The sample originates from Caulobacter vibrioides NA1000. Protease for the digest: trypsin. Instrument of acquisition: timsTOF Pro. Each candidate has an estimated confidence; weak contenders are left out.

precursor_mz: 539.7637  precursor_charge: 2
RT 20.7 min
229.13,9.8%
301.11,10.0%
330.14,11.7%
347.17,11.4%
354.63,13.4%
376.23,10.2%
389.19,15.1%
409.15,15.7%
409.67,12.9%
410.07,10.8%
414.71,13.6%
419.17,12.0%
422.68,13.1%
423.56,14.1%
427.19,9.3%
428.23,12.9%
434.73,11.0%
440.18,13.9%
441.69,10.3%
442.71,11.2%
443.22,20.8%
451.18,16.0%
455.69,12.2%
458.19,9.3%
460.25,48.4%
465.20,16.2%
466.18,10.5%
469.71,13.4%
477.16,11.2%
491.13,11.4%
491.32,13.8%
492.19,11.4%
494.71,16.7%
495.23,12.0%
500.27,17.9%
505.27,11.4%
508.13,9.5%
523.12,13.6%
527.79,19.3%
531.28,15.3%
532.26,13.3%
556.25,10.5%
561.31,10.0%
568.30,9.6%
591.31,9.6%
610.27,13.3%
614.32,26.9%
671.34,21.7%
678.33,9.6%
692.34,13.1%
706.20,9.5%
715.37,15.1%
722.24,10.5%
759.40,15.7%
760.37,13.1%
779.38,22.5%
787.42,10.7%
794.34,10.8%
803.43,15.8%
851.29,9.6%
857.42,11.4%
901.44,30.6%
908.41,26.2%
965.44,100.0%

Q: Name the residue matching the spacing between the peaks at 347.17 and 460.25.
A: The two peaks differ by 113.08; this matches leucine or isoleucine (L/I), residue mass 113.08.

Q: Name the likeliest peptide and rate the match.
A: IGETM[Oxidation]ALGDR
Estimated confidence: almost certain

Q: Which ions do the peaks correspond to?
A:
y3-NH3	330.14
y3	347.17
int. M[Oxidation]ALG	389.19
y4	460.25
y5	531.28
y6-CH4SO	614.32
y6	678.33
y7-CH4SO	715.37
y7	779.38
y9-CH4SO	901.44
y8	908.41
y9	965.44

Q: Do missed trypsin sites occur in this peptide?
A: There are none.